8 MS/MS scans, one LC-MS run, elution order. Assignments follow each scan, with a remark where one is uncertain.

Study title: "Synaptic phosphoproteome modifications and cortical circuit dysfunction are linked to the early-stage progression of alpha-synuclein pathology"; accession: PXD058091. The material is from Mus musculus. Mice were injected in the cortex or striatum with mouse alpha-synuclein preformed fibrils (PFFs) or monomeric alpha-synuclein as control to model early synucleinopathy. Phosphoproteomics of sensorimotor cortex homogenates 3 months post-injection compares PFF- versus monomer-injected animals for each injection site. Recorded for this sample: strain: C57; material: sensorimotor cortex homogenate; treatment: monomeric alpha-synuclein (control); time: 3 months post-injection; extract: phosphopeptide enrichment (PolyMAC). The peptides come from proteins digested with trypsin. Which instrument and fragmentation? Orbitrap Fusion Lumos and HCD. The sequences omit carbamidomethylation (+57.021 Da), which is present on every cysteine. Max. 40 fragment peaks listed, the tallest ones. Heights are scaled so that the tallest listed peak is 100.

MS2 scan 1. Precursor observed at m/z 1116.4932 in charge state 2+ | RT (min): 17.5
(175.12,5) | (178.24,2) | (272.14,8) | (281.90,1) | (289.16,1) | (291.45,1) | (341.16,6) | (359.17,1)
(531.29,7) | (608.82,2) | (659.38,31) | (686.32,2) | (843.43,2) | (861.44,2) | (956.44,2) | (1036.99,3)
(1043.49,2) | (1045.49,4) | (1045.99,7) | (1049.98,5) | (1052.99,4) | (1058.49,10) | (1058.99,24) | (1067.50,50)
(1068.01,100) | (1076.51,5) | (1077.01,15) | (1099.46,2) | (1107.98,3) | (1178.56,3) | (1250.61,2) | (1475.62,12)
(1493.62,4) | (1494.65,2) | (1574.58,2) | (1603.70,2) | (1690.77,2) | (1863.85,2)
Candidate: RDSS[Phospho]ESQLASTESDKPTTGR [0.40]; alternatively RDSSES[Phospho]QLASTESDKPTTGR [0.35]; alternatively RDS[Phospho]SESQLASTESDKPTTGR [0.10]
Localization is not certain.
Marked peaks (best match): 175.12 is y1, 272.14 is b2, 341.16 is b3-H2O, 359.17 is b3, 531.29 is y5, 659.38 is y6, 843.43 is y8-H2O, 861.44 is y8, 956.44 is b9-H3PO4, 1067.50 is prec-H3PO4^2, 1068.01 is prec-H3PO4^2+i, 1107.98 is prec-NH3^2, 1178.56 is y11, 1475.62 is b14-H3PO4, 1603.70 is b15-H3PO4

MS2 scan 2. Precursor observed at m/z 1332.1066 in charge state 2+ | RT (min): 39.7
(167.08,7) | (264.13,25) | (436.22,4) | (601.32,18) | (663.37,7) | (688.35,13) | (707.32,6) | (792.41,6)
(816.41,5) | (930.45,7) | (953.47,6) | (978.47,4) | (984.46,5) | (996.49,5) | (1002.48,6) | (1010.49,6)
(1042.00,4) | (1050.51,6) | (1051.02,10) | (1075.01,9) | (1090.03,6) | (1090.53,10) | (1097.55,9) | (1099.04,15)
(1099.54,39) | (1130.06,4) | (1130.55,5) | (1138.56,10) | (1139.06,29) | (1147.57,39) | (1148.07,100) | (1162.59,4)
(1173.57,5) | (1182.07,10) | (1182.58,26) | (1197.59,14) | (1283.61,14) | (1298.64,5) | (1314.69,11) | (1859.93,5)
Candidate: MAS[Phospho]PPPSGPPSAAHTPFHQSPVEEK [0.98]
Marked peaks: 436.22 is int PPPSG, 601.32 is y5, 688.35 is y6, 707.32 is b8-H3PO4, 816.41 is y7, 953.47 is y8, 1042.00 is y20-NH3^2, 1050.51 is y20^2, 1051.02 is y20^2+i, 1090.03 is y21-H2O^2, 1090.53 is y21-NH3^2, 1099.04 is y21^2, 1099.54 is y21^2+i, 1138.56 is y22-H2O^2, 1139.06 is y22-NH3^2, 1147.57 is y22^2, 1148.07 is y22^2+i, 1182.07 is y23-H3PO4^2, 1182.58 is y23-H3PO4^2+i, 1197.59 is y10, 1298.64 is y11

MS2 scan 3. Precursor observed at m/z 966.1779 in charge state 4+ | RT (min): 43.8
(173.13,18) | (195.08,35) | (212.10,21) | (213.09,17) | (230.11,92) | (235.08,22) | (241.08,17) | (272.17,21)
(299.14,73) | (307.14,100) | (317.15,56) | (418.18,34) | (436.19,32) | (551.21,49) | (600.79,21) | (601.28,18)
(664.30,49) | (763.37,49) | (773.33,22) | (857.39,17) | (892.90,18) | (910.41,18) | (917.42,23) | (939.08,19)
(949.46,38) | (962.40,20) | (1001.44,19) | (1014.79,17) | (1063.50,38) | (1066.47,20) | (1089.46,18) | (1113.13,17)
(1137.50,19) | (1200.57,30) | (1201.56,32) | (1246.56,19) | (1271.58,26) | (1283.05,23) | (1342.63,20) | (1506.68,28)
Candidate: TQSIYDDKNHRESNS[Phospho]NQCVYAAHNSVVIDECK [0.40]; alternatively TQSIYDDKNHRES[Phospho]NSNQCVYAAHNSVVIDECK [0.40]; alternatively TQSIYDDKNHRESNSNQCVY[Phospho]AAHNSVVIDECK [0.05]
Localization is not certain.
Marked peaks (best match): 212.10 is b2-H2O, 213.09 is b2-NH3, 230.11 is b2, 299.14 is b3-H2O, 307.14 is y2, 317.15 is b3, 418.18 is y3-H2O, 436.19 is y3, 551.21 is y4, 600.79 is y10^2, 664.30 is y5, 763.37 is y6, 949.46 is y8, 1063.50 is y9, 1200.57 is y10, 1342.63 is y12

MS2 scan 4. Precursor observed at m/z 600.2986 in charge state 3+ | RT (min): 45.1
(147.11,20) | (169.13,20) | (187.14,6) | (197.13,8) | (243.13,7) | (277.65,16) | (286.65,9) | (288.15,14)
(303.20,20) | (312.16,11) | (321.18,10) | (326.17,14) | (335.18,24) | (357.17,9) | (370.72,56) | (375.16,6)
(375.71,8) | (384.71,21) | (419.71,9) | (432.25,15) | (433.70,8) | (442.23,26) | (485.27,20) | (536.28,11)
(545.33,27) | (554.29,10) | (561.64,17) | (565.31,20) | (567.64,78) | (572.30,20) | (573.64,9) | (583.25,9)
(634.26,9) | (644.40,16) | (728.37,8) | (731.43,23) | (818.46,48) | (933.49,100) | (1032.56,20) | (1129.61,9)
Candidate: RMS[Phospho]KSPVDSSVLEGVK [0.95]
Marked peaks: 147.11 is y1, 169.13 is int PV-CO, 197.13 is int PV, 243.13 is b4-H3PO4^2, 286.65 is b5-H3PO4^2, 288.15 is b2, 303.20 is y3, 312.16 is int PVD, 335.18 is b6-H3PO4^2, 357.17 is b3-H3PO4, 375.16 is b6-H2O^2, 384.71 is b7-H3PO4^2, 432.25 is y4, 433.70 is b7^2, 442.23 is b8-H3PO4^2, 485.27 is b4-H3PO4, 545.33 is y5, 565.31 is y11^2, 567.64 is prec-H3PO4^3, 572.30 is b5-H3PO4, 583.25 is b4, 644.40 is y6, 728.37 is b14-H3PO4^2, 731.43 is y7, 818.46 is y8, 933.49 is y9, 1032.56 is y10, 1129.61 is y11

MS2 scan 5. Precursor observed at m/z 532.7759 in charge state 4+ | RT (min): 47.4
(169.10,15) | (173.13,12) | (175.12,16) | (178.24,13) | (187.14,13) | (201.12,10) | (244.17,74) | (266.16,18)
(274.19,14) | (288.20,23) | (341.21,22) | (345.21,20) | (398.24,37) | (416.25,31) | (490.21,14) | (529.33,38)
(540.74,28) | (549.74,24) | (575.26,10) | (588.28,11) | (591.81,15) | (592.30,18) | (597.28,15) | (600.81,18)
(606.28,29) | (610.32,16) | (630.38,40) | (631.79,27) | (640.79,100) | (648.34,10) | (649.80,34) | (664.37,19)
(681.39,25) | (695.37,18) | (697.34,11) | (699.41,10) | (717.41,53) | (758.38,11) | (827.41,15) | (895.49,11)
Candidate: KHS[Phospho]PQHTTTLSLSTLATPK [0.80]; alternatively KHSPQHT[Phospho]TTLSLSTLATPK [0.05]; alternatively KHSPQHTT[Phospho]TLSLSTLATPK [0.05]
Localization is not certain.
Marked peaks (best match): 173.13 is int LS-CO, 201.12 is int LS, 244.17 is y2, 266.16 is b2, 345.21 is y3, 398.24 is y4-H2O, 416.25 is y4, 490.21 is b8-H2O^2, 529.33 is y5, 540.74 is b9-H2O^2, 549.74 is b9^2, 597.28 is b10-H2O^2, 600.81 is b11-H3PO4^2, 606.28 is b10^2, 630.38 is y6, 640.79 is b11-H2O^2, 649.80 is b11^2, 697.34 is b12-H2O^2, 699.41 is y7-H2O, 717.41 is y7

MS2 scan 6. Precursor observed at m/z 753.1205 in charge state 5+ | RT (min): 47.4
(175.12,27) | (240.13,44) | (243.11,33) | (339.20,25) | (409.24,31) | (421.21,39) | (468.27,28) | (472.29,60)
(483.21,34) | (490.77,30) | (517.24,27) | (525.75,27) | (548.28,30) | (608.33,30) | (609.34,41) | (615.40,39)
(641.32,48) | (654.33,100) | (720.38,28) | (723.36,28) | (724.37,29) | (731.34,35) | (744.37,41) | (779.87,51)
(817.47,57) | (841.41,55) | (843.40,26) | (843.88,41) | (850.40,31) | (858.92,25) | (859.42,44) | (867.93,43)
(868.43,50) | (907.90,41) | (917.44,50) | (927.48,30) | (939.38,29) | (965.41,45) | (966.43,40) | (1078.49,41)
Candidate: IGHHS[Phospho]TS[Phospho]DDSSAYRSVDEVNYWDKQDHPISR [0.10]; alternatively IGHHS[Phospho]TSDDS[Phospho]SAYRSVDEVNYWDKQDHPISR [0.05]; alternatively IGHHS[Phospho]TSDDSSAYRS[Phospho]VDEVNYWDKQDHPISR [0.05]; alternatively IGHHS[Phospho]TSDDSS[Phospho]AYRSVDEVNYWDKQDHPISR [0.05]
Localization is not certain.
Marked peaks (best match): 175.12 is y1, 472.29 is y4, 490.77 is y8^2, 548.28 is y9^2, 609.34 is y5, 641.32 is y10^2, 724.37 is y6, 779.87 is y12^2, 939.38 is b17-H3PO4^2

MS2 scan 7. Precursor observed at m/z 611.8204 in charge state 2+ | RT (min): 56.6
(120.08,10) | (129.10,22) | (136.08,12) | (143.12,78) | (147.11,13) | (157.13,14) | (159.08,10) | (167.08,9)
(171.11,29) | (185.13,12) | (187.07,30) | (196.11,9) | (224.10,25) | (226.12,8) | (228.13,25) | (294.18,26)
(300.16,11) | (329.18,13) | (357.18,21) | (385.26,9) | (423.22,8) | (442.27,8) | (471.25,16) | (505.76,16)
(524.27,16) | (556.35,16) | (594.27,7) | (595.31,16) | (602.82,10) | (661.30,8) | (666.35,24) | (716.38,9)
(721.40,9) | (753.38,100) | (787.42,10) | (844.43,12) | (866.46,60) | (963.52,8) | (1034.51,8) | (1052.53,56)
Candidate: GLGEISAATEFK [0.99]
Marked peaks: 120.08 is immonium F, 129.10 is y1-H2O, 143.12 is a2, 147.11 is y1, 159.08 is int SA, 171.11 is b2, 187.07 is int GE, 228.13 is b3, 294.18 is y2, 300.16 is int LGE, 329.18 is a4, 357.18 is b4, 423.22 is y3, 524.27 is y4, 595.31 is y5, 602.82 is prec-H2O^2, 666.35 is y6, 753.38 is y7, 866.46 is y8, 1034.51 is y10-H2O, 1052.53 is y10

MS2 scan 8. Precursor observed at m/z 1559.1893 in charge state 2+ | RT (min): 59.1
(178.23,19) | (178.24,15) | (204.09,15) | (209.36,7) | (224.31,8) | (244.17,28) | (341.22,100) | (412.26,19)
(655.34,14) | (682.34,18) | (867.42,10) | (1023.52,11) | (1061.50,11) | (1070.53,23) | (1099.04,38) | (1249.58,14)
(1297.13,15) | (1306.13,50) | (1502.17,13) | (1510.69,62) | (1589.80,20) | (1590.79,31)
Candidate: [Gln->pyro-Glu]-QNSDPTSEGPGPS[Phospho]PNPPSWVRPDNEAPPK [0.50]; alternatively [Gln->pyro-Glu]-QNS[Phospho]DPTSEGPGPSPNPPSWVRPDNEAPPK [0.20]; alternatively [Gln->pyro-Glu]-QNSDPTS[Phospho]EGPGPSPNPPSWVRPDNEAPPK [0.15]; alternatively [Gln->pyro-Glu]-QNSDPT[Phospho]SEGPGPSPNPPSWVRPDNEAPPK [0.05]
Localization is not certain.
Marked peaks (best match): 244.17 is y2, 341.22 is y3, 412.26 is y4, 655.34 is y6, 867.42 is y8, 1023.52 is y9, 1061.50 is y19^2, 1589.80 is y14, 1590.79 is y14+i